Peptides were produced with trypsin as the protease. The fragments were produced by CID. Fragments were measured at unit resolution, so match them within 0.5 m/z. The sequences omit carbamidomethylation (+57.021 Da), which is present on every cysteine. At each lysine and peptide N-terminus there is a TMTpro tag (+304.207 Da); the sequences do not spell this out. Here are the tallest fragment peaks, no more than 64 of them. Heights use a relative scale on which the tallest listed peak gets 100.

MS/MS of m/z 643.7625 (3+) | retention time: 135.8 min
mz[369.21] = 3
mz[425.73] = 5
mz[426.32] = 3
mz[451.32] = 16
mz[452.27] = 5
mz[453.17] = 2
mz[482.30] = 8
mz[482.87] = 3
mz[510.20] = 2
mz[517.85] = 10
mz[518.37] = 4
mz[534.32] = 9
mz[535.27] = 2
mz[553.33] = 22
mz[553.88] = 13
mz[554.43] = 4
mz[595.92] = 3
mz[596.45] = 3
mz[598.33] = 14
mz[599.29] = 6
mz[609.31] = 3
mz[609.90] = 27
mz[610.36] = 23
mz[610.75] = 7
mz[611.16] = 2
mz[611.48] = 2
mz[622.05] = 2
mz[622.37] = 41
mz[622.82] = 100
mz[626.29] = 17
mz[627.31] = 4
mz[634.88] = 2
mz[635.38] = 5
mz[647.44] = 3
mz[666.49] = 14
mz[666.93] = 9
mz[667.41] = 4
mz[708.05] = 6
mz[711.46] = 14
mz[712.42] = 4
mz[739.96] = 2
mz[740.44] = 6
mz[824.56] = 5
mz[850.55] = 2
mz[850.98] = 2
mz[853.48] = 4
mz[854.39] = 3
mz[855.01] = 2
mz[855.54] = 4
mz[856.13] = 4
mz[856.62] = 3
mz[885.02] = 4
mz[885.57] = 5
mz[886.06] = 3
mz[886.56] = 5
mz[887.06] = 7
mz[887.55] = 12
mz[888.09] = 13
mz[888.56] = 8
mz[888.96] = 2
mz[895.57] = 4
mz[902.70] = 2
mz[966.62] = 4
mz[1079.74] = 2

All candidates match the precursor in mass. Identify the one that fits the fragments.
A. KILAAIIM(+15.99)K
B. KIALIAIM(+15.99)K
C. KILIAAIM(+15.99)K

Answer: A (KILAAIIM(+15.99)K). Match counts for b and y ions: 17 for A, 13 for B and 14 for C.

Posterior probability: 99%
Peaks accounted for: 451.32: y1, 598.33: y2, 711.46: y3, 824.56: y4, 895.57: y5, 966.62: y6, 1079.74: y7, 850.55: b2, 482.30: b3^2, 517.85: b4^2, 553.33: b5^2, 609.90: b6^2, 666.49: b7^2, 452.27: y1+i, 599.29: y2+i, 712.42: y3+i